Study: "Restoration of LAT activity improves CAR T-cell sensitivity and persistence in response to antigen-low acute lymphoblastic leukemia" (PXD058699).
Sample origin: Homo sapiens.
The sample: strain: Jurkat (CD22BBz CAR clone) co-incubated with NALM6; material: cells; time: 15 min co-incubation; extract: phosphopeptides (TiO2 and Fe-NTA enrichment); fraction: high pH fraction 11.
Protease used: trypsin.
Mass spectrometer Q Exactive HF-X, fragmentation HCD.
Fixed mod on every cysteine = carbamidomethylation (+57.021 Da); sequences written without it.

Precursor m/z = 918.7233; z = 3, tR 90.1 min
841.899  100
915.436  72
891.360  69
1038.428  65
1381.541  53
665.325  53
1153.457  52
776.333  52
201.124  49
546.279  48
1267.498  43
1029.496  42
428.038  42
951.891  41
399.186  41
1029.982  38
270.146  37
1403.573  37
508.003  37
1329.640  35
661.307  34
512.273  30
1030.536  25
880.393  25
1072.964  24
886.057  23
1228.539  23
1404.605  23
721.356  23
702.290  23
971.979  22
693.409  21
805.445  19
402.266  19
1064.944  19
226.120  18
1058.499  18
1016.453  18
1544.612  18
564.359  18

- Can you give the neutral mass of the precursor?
  Multiplying (m/z − 1.00728) by 3 gives a neutral mass of 2753.148 Da.

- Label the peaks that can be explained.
  891.36 [y(7)], 1038.43 [y(8)], 1381.54 [y(11)], 1153.46 [y(9)], 776.33 [y(6)], 201.12 [b(2)], 546.28 [y(4)], 1267.50 [y(10)], 951.89 [y(15)(2+)], 399.19 [b(4)-H3PO4], 270.15 [b(3)-H3PO4], 661.31 [y(5)], 512.27 [b(5)-H3PO4], 1072.96 [y(17)(2+)], 886.06 [precursor-H3PO4(3+)], 1228.54 [y(20)-H3PO4(2+)], 1544.61 [y(12)]

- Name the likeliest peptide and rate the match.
  SLS(+79.97)EINKPNFYNNDFDDDFSHR, confident, 99%

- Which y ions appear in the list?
  y4, y5, y6, y7, y8, y9, y10, y11, y12, y15 and y17.